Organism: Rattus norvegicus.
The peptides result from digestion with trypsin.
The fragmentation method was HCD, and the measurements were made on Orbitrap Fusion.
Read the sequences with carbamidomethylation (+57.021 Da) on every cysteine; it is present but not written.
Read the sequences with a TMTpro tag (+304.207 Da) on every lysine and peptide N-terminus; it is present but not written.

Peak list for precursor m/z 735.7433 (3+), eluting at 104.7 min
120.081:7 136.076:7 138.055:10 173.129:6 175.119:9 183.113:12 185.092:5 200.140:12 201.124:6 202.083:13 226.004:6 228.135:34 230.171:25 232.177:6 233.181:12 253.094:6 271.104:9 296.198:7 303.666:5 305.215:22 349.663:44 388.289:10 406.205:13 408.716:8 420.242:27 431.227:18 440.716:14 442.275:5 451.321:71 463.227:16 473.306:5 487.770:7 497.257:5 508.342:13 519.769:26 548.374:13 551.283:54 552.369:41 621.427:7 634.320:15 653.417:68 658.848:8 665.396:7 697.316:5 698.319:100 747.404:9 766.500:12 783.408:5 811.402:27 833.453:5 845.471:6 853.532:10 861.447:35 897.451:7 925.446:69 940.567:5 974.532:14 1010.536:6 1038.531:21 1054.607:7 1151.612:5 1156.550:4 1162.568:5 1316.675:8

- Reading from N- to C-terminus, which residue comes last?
  It is lysine (K).

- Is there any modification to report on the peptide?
  Affirmative: oxidation on M3.

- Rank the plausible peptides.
  DMM(+15.99)LNIINSSITTK, probability 98%

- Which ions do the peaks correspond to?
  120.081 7 ?
136.076 7 ?
138.055 10 ?
173.129 6 internal SI-CO
175.119 9 ?
183.113 12 internal SI-H2O
185.092 5 ?
200.140 12 internal LN-CO
201.124 6 internal SI
202.083 13 internal NS
226.004 6 ?
228.135 34 internal LN
230.171 25 ?
232.177 6 ?
233.181 12 ?
253.094 6 ?
271.104 9 ?
296.198 7 ?
303.666 5 ?
305.215 22 intact tag
349.663 44 ?
388.289 10 ?
406.205 13 ?
408.716 8 ?
420.242 27 b1
431.227 18 ?
440.716 14 ?
442.275 5 ?
451.321 71 y1
463.227 16 ?
473.306 5 ?
487.770 7 ?
497.257 5 ?
508.342 13 ?
519.769 26 ?
548.374 13 ?
551.283 54 b2
552.369 41 y2
621.427 7 ?
634.320 15 b3-CH4SO
653.417 68 y3
658.848 8 ?
665.396 7 ?
697.316 5 ?
698.319 100 b3
747.404 9 b4-CH4SO
766.500 12 y4
783.408 5 a4
811.402 27 b4
833.453 5 ?
845.471 6 ?
853.532 10 y5
861.447 35 b5-CH4SO
897.451 7 a5
925.446 69 b5
940.567 5 y6
974.532 14 b6-CH4SO
1010.536 6 a6
1038.531 21 b6
1054.607 7 y7
1151.612 5 b7
1156.550 4 ?
1162.568 5 ?
1316.675 8 ?

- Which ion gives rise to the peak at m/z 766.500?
  The ion at m/z 766.500 is y4, corresponding to the last 4 residues (ITTK), charge 1+.